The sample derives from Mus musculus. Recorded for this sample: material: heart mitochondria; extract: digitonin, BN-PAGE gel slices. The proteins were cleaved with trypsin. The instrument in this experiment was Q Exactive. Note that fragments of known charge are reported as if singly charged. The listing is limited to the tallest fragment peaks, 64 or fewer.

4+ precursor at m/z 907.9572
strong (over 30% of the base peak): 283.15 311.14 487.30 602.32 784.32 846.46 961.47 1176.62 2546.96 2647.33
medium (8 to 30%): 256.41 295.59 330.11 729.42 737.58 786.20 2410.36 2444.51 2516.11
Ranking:
1) YFVSSGSVTVNADSSVQLLAEEAVTLDMLDLGAAR	possible, 60%
Measured neutral mass: 3627.800 Da
Peak labels: 283.15 -> a2, 311.14 -> b2, 487.30 -> y5, 602.32 -> y6, 846.46 -> y8, 961.47 -> y9